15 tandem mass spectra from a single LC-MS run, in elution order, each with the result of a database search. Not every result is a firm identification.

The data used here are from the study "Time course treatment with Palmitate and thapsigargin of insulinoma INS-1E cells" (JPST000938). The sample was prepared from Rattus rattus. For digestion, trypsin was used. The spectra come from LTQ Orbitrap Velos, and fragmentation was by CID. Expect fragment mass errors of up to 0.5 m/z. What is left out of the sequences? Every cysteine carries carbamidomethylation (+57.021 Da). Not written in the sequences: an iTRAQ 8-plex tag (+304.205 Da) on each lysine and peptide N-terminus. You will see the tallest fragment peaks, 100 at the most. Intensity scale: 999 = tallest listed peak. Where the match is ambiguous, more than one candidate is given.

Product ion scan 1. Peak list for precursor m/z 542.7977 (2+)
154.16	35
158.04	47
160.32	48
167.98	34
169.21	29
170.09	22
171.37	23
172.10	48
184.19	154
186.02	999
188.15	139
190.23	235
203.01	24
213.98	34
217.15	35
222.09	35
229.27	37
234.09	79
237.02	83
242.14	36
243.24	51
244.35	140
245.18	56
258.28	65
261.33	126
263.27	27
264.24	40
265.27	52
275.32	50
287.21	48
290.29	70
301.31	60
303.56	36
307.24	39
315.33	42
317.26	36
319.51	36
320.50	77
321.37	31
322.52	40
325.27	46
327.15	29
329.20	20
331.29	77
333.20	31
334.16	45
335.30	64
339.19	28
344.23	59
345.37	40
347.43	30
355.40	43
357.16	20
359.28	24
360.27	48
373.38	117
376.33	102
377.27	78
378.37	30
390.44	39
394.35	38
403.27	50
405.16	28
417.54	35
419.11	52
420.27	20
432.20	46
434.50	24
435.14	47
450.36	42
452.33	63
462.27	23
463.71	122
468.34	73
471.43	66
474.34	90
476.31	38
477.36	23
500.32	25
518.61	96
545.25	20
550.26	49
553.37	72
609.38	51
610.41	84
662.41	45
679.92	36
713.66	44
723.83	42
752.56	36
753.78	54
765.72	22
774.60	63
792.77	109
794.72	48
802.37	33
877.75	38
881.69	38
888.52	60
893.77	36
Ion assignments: no ion series assigned
Proposed sequence: unassigned

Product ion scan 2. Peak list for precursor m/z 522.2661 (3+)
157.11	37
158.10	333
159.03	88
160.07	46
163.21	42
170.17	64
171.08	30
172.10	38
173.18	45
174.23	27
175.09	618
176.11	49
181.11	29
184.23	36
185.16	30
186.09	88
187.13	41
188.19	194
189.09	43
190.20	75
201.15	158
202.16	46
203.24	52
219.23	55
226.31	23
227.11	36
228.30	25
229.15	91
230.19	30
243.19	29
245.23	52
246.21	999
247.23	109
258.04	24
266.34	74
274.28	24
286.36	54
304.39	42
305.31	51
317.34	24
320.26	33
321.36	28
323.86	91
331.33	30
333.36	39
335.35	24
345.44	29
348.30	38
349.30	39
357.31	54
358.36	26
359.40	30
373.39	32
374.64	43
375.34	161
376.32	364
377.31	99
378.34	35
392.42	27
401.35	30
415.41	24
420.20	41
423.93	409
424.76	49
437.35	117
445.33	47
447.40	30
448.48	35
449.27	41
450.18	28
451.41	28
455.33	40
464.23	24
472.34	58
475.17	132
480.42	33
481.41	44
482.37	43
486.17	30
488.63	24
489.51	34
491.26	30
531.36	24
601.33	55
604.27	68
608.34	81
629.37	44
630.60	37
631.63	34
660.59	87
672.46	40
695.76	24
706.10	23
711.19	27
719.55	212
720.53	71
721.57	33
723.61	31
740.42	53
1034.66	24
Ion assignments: 246.21 y2 | 175.09 y1 | 423.93 y7++ | 376.32 b1 | 158.10 y1-NH3 | 719.55 b4 | 188.19 y3++ | 375.34 y3 | 475.17 b2 | 377.31 b1 13C | 229.15 y2-NH3 | 323.86 y5++ | 660.59 b9++ | 720.53 b4 13C | 348.30 a1 | 447.40 a2 | 531.36 y4 | 1034.66 b7
Proposed sequence: AVEDAEDREAR - confident

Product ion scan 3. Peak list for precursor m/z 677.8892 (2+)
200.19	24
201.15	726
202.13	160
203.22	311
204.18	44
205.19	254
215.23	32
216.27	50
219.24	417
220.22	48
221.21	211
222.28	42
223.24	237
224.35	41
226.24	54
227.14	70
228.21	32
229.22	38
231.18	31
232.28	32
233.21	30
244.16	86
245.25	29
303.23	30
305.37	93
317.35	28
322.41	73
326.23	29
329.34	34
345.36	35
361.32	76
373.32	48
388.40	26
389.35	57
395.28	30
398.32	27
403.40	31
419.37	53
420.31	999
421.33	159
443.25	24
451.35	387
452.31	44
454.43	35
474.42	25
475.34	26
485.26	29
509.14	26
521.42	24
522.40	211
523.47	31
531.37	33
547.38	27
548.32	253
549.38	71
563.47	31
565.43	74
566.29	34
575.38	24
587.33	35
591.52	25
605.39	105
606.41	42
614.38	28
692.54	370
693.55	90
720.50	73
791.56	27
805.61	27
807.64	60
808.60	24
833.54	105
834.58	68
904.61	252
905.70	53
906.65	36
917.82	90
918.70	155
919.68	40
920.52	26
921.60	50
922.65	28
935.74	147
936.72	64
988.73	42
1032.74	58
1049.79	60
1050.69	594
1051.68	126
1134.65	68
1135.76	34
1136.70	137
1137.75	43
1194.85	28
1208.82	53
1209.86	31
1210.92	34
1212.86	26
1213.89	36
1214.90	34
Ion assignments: no ion series assigned
Proposed sequence: unassigned

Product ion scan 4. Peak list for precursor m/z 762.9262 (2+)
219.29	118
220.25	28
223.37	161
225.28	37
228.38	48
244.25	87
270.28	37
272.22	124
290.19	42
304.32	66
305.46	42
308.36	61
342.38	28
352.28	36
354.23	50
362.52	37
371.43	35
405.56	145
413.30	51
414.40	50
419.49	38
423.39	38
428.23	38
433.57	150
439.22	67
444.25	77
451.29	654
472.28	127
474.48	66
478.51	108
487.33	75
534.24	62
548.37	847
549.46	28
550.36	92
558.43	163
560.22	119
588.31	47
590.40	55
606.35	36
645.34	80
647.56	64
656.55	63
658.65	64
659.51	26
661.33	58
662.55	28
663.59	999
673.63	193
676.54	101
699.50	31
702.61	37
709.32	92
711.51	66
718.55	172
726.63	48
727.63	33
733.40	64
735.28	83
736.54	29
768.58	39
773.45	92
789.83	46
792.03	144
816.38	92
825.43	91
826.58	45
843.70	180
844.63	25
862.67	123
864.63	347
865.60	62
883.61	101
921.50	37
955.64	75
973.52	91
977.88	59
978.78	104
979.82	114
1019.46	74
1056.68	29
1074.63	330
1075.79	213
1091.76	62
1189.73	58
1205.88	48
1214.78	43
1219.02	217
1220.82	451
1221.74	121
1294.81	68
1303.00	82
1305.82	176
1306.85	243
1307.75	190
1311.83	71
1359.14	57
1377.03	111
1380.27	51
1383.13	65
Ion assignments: 548.37 y2 | 451.29 y1 | 1074.63 b7 | 1075.79 b7 13C | 645.34 y3 | 733.40 b4
Proposed sequence: EDALM[Oxidation]PPK - tentative; else PGAMGMPGAK - doubtful

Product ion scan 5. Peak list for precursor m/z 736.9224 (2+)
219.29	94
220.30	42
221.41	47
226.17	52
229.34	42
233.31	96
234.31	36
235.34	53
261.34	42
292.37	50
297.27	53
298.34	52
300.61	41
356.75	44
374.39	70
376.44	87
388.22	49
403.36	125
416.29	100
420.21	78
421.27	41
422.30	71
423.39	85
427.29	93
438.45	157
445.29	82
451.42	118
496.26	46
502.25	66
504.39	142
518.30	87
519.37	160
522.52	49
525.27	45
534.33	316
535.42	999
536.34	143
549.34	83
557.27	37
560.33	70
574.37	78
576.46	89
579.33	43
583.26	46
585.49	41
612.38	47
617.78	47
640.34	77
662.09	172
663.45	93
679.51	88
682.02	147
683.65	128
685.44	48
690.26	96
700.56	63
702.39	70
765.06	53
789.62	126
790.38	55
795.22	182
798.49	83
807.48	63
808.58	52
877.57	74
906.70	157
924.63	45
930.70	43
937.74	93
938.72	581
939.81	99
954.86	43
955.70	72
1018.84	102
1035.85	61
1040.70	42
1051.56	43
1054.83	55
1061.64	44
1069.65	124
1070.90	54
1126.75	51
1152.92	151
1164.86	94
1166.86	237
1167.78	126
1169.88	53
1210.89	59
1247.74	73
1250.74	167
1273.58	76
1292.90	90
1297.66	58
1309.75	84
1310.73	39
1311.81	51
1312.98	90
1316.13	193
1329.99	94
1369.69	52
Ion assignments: no ion series assigned
Proposed sequence: unassigned

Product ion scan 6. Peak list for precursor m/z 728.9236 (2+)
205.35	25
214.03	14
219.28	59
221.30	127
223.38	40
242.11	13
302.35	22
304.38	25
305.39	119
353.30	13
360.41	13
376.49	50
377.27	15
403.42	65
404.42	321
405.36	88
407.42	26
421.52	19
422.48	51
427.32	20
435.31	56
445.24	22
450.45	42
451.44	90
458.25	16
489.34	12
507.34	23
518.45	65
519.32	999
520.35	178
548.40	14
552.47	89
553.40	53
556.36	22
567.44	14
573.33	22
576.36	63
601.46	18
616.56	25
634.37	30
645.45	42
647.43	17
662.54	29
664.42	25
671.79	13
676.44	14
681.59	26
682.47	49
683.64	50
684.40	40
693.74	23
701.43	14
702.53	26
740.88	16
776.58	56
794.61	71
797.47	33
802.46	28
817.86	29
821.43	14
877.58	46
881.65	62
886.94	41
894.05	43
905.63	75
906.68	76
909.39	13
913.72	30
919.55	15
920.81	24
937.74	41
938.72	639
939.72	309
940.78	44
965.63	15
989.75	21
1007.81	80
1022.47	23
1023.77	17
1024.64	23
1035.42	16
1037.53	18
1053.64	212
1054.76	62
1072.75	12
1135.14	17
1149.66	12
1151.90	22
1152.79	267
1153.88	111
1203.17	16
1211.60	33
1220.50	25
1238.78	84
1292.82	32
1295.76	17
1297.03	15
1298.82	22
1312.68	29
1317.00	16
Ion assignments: no ion series assigned
Proposed sequence: unidentified

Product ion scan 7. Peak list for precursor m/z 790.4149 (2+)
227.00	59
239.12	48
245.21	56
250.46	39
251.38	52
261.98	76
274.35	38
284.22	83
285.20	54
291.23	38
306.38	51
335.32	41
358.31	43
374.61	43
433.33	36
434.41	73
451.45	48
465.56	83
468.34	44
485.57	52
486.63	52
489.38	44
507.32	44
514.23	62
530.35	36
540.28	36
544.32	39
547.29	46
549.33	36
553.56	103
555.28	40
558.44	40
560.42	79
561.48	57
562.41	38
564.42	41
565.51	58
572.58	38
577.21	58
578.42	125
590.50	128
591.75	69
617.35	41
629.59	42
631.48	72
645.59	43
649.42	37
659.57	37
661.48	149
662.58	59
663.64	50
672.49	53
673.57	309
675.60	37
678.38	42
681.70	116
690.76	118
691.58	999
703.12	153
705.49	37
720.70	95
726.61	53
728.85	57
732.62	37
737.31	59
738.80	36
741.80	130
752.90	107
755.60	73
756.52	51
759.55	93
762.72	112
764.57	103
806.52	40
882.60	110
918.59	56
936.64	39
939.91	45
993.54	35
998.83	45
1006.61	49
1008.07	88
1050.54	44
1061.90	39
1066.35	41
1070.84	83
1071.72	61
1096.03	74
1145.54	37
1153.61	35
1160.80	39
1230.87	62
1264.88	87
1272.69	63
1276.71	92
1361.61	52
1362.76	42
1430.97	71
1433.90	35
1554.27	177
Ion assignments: no ion series assigned
Proposed sequence: unassigned

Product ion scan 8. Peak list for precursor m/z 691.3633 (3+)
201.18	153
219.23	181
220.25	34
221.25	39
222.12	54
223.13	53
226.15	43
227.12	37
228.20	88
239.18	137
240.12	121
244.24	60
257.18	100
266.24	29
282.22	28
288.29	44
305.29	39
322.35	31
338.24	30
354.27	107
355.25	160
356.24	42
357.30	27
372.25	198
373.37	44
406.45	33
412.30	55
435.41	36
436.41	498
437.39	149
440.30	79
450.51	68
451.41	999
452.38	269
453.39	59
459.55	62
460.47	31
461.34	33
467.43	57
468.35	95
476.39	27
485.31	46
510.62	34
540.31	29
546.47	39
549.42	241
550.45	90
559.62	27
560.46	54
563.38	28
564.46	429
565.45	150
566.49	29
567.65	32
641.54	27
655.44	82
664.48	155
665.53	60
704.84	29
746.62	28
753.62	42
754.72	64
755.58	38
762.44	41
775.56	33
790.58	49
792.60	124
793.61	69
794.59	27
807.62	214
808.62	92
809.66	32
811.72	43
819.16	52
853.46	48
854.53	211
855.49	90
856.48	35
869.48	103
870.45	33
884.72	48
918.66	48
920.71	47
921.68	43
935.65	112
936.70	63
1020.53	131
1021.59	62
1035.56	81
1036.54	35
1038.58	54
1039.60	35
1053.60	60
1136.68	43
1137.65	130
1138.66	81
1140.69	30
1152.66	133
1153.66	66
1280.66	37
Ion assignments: no ion series assigned
Proposed sequence: none found

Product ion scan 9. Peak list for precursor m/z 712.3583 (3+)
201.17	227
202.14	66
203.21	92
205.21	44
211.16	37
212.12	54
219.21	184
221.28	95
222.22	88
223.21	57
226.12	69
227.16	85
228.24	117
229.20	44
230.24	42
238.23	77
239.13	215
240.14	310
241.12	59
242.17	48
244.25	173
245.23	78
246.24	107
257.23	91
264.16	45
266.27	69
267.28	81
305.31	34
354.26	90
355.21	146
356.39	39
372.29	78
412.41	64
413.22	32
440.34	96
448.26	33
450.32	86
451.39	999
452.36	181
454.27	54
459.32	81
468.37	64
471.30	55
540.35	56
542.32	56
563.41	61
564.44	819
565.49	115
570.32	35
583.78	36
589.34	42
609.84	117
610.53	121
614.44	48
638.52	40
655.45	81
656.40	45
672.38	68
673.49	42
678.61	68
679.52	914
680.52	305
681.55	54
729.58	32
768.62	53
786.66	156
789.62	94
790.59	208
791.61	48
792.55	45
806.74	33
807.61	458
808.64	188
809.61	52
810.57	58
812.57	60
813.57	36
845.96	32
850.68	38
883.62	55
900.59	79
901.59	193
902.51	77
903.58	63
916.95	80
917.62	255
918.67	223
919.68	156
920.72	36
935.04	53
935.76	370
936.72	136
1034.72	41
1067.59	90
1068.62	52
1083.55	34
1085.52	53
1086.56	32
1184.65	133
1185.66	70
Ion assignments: no ion series assigned
Proposed sequence: no reliable match

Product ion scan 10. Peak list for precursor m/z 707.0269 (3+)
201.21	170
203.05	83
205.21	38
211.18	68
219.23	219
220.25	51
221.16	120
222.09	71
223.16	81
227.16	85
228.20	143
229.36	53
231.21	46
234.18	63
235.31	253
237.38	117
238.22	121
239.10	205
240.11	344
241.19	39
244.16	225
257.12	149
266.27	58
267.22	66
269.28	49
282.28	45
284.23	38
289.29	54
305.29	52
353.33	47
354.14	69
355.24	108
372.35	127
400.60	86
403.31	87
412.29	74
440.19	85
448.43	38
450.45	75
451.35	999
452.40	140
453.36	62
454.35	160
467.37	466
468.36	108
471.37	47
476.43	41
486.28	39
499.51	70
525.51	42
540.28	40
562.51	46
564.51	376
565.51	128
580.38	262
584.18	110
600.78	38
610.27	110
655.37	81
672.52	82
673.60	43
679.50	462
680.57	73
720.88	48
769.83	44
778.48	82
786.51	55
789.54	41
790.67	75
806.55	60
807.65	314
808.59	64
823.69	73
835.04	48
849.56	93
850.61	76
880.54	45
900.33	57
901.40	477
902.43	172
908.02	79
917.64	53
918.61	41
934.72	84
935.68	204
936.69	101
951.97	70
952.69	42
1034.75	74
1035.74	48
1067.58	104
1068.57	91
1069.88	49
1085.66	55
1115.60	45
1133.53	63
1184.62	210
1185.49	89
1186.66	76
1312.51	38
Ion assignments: no ion series assigned
Proposed sequence: no confident match

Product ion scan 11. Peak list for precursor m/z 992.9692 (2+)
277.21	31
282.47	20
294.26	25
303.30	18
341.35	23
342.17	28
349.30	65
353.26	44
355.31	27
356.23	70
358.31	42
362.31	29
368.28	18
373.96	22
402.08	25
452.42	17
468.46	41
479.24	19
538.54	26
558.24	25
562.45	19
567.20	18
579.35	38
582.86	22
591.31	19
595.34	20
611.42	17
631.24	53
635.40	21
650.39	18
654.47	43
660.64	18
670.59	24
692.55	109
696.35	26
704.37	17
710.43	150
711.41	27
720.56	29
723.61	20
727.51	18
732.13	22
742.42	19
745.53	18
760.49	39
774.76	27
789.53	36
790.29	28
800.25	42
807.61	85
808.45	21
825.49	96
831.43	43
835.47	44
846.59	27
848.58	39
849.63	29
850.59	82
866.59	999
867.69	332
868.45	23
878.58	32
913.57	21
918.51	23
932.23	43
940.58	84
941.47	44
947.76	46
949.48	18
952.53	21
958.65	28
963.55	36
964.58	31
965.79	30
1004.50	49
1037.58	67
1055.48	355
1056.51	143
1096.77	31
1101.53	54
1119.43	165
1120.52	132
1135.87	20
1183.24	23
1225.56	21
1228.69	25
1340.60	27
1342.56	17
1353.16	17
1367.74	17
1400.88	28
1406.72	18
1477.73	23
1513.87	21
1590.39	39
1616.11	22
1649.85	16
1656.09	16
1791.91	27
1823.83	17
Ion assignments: no ion series assigned
Proposed sequence: unknown

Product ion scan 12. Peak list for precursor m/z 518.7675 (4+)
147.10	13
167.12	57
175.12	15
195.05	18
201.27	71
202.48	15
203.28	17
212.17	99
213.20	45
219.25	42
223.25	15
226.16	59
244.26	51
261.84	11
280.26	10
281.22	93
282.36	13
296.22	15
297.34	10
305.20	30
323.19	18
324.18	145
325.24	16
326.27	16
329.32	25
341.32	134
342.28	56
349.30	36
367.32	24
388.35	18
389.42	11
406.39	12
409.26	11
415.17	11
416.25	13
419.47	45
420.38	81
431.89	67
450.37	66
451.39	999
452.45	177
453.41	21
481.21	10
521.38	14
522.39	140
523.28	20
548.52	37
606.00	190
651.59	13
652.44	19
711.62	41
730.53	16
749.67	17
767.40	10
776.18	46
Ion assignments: 451.39 y1 | 606.00 b7++ | 452.45 y1 13C | 522.39 y2 | 420.38 b1 | 431.89 y5++ | 776.18 b10++ | 711.62 b9++ | 548.52 b6++ | 523.28 y2 13C
Proposed sequence: DFYHDLDPNEAK - confident

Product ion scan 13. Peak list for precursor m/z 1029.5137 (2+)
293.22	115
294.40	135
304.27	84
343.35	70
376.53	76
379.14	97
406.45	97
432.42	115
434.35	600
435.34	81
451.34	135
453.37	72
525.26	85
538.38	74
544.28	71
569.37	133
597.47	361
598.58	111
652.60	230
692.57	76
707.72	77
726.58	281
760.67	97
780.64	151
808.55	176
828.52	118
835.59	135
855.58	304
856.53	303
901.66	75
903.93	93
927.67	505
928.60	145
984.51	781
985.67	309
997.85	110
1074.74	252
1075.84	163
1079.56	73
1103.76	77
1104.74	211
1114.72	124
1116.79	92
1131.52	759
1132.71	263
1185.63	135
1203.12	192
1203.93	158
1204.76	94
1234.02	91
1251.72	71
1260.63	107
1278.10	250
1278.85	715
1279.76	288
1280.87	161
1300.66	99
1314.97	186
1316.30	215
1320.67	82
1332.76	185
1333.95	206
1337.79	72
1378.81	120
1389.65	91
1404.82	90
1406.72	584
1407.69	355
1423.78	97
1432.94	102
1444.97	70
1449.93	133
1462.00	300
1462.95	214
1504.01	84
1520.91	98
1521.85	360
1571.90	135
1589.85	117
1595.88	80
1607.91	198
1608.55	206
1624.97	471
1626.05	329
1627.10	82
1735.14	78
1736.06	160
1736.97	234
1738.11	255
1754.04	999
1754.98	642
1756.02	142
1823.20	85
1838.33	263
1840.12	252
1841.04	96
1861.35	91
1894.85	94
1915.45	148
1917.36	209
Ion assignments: 984.51 b5 | 1131.52 b6 | 1278.85 b7 | 434.35 b1 | 1406.72 b8 | 927.67 y5 | 1624.97 y10 | 597.47 b2 | 1407.69 b8 13C | 1626.05 y10 13C | 985.67 b5 13C | 855.58 b4 | 1462.00 y9 | 1279.76 b7 13C | 726.58 b3 | 1132.71 b6 13C | 1074.74 y6 | 652.60 y3 | 1462.95 y9 13C | 1607.91 b10 | 1332.76 y8 | 1075.84 y6 13C | 780.64 y4 | 928.60 y5 13C | 451.34 y1 | 569.37 a2 | 1589.85 b10-H2O | 598.58 b2 13C | 1260.63 b7-H2O | 1520.91 b9 | 406.45 a1 | 435.34 b1 13C | 1103.76 a6 | 538.38 y2 | 1444.97 y9-NH3
Proposed sequence: EYEEEFFQNSK - confident

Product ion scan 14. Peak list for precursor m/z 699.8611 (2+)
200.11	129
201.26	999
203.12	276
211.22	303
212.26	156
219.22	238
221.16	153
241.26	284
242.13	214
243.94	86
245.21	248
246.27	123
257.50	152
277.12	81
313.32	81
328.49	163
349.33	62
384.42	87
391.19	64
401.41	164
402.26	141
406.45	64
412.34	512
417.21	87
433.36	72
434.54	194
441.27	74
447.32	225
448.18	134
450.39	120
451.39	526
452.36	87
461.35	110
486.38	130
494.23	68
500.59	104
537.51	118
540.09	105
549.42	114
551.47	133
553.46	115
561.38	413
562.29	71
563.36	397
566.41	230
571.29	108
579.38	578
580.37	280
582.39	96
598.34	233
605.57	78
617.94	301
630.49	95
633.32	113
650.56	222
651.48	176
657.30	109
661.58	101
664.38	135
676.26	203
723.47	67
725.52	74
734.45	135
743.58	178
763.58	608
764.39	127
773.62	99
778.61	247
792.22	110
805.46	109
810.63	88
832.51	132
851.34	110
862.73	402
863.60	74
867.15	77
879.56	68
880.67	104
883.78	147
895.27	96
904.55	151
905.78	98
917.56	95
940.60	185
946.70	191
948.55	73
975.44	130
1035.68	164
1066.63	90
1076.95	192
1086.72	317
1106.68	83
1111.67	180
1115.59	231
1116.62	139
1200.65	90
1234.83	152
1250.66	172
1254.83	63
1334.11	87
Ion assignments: no ion series assigned
Proposed sequence: no confident match

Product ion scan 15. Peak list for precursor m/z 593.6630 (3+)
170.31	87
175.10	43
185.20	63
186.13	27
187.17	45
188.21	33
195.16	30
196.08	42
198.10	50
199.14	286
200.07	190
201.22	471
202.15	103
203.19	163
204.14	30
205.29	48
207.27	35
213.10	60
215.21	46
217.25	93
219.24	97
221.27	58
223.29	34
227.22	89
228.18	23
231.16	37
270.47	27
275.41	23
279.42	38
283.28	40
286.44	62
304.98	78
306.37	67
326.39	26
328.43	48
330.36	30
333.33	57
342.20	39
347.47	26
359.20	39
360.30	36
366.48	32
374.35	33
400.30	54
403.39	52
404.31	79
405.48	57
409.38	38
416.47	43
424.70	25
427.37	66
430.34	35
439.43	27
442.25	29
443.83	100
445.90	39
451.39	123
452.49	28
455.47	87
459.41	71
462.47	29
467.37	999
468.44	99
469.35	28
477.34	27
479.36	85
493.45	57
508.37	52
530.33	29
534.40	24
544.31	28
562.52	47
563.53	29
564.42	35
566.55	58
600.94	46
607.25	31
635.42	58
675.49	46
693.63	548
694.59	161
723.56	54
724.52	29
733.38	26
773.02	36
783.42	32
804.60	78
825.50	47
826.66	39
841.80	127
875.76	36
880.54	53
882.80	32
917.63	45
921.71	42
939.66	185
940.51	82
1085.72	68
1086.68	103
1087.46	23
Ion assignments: no ion series assigned
Proposed sequence: unassigned